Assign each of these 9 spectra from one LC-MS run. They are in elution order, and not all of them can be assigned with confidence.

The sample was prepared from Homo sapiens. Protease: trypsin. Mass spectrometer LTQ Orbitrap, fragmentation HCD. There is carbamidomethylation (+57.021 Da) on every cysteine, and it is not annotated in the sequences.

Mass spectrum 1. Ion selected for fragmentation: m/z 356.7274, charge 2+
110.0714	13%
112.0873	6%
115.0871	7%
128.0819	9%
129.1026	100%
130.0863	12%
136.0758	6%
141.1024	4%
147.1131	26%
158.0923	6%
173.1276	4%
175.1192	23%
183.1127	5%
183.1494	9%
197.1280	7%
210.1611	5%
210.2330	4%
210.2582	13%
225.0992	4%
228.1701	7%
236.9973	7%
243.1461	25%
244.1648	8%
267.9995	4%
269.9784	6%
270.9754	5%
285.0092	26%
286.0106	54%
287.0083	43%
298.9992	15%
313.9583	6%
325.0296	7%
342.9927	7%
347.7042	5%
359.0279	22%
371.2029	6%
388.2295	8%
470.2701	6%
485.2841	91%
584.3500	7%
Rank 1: KVPAAAR [95%]
Formula: C31H57N11O8; Precursor error: +1.5 ppm; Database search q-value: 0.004
Annotated peaks: 175.12: y1, 388.23: y4, 485.28: y5, 243.15: y5++, 584.35: y6, 228.17: b2, 158.09: y1-NH3, 371.20: y4-NH3, 210.16: b2-H2O, 112.09: R-NH3 immonium

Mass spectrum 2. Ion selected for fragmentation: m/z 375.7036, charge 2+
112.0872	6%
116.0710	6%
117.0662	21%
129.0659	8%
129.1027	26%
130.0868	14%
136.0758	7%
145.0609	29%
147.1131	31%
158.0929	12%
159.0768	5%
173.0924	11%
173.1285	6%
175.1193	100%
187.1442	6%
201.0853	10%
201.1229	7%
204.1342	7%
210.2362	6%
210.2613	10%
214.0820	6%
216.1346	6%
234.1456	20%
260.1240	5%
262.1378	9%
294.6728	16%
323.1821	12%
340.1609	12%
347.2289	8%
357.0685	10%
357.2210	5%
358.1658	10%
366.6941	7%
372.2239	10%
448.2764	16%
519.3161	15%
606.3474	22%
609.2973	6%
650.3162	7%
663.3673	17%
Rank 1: SGSATLSK [99%]
Formula: C30H55N9O13; Precursor error: +1.0 ppm; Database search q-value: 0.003
Annotated peaks: 147.11: y1, 234.15: y2, 347.23: y3, 448.28: y4, 519.32: y5, 606.35: y6, 663.37: y7, 145.06: b2, 129.10: y1-H2O, 130.09: y1-NH3, 216.13: y2-H2O, 294.67: y6-H2O++, 323.18: y7-H2O++, 214.08: b3-H2O, 117.07: a2, 366.69: precursor-H2O++, 159.08: int(SA), 173.09: int(AT), 173.13: int(LS-CO), 201.12: int(LS), 260.12: int(SAT)

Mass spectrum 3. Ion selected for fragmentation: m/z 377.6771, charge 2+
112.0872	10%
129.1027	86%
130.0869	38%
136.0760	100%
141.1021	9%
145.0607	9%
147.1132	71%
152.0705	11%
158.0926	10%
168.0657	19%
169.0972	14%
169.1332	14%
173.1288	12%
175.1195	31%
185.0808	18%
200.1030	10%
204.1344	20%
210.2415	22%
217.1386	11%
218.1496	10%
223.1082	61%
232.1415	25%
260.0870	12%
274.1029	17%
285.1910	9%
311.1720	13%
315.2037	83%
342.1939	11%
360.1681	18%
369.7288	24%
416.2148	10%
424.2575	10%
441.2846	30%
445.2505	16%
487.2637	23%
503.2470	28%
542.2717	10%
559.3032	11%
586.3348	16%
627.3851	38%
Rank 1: SYSPDGK selected as M+1 [95%]
Formula: C32H48N8O13; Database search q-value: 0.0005
Annotated peaks: 147.11: y1, 204.13: y2, 416.21: y4, 503.25: y5, 129.10: y1-H2O, 130.09: y1-NH3, 223.11: a2, 136.08: Y immonium

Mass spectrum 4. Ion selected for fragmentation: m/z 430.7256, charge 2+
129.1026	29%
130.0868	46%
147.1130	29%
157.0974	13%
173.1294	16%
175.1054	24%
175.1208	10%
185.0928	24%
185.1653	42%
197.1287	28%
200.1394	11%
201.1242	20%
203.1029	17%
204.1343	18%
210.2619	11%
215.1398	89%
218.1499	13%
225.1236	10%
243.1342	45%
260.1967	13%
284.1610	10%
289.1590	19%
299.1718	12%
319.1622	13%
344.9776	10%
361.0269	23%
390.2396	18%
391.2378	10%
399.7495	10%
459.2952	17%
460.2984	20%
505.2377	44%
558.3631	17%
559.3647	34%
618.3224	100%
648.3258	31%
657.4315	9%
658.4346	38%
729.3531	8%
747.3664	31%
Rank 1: LELSENR [90%]
Formula: C35H61N11O14; Precursor error: -3.8 ppm
Annotated peaks: 175.12: y1, 289.16: y2, 505.24: y4, 618.32: y5, 747.37: y6, 243.13: b2, 729.35: y6-H2O, 225.12: b2-H2O, 215.14: a2

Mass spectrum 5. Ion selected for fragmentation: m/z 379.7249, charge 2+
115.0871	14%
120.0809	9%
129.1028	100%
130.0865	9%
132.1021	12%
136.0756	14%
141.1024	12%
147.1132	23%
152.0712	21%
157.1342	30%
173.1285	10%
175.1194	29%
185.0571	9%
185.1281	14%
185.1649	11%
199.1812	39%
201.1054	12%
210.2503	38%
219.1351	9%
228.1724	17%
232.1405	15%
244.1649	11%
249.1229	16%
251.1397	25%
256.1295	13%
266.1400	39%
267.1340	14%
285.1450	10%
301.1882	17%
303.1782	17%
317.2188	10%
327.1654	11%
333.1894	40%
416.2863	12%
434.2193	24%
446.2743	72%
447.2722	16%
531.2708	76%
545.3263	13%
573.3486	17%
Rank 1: ILPMAGR selected as M+1 [99%]
Formula: C33H60N10O8S; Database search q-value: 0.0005
Annotated peaks: 175.12: y1, 232.14: y2, 303.18: y3, 434.22: y4, 531.27: y5, 266.14: y5++, 199.18: a2

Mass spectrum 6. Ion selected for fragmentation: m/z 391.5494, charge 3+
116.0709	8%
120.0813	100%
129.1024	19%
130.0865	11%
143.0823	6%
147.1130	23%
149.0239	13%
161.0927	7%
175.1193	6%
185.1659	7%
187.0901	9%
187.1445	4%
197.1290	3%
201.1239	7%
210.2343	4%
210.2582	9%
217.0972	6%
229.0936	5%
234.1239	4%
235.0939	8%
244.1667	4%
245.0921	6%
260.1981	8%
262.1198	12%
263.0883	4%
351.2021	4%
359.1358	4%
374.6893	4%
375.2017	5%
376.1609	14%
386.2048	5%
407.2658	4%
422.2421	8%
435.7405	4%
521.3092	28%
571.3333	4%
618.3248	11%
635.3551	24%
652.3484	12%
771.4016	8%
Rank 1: ISTVIGPNDQK selected as M+1 [50%] / other [50%]
Annotated peaks: 147.11: y1, 771.40: y7, 386.20: y7++, 435.74: y8++, 201.12: b2, 129.10: y1-H2O, 130.09: y1-NH3, 187.09: y3-NH3++

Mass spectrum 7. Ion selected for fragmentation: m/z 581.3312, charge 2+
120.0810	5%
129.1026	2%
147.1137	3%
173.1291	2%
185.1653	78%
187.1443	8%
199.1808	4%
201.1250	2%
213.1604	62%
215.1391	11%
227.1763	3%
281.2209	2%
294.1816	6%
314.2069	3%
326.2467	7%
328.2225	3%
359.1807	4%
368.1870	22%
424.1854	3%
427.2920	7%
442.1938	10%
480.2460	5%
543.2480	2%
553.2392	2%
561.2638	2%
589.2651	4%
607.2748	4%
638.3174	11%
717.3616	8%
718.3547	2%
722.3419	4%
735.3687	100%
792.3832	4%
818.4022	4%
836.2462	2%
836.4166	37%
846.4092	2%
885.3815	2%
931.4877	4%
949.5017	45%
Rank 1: unassigned

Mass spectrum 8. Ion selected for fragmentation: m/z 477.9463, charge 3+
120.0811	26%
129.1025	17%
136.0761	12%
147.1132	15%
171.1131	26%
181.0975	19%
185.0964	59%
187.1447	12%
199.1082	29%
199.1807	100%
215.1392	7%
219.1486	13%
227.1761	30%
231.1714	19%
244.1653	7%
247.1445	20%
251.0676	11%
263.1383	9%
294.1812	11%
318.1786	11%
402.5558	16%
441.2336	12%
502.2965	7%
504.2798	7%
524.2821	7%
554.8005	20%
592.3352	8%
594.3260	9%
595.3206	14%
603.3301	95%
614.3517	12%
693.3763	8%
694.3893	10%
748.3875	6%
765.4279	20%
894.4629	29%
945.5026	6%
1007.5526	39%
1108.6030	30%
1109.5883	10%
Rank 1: unidentified

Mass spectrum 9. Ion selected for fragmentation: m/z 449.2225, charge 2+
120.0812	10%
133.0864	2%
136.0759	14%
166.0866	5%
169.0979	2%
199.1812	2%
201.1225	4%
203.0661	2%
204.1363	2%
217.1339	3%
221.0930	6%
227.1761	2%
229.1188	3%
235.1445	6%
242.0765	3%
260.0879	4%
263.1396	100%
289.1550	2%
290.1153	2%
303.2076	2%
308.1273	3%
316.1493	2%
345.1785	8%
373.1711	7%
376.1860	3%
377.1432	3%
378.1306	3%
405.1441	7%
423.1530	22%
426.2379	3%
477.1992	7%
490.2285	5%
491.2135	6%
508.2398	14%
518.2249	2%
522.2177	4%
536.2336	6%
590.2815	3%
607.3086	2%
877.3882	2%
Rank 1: YGSDIVPF [99%]
Formula: C43H60N8O13; Precursor error: +2.7 ppm; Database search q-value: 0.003
Annotated peaks: 166.09: y1, 263.14: y2, 221.09: b2, 308.13: b3, 423.15: b4, 536.23: b5, 290.12: b3-H2O, 405.14: b4-H2O, 518.22: b5-H2O, 508.24: a5, 201.12: int(DI-CO), 203.07: int(SD), 229.12: int(DI), 242.08: int(GSD-H2O), 260.09: int(GSD), 316.15: int(SDI), 373.17: int(GSDI), 120.08: F immonium, 136.08: Y immonium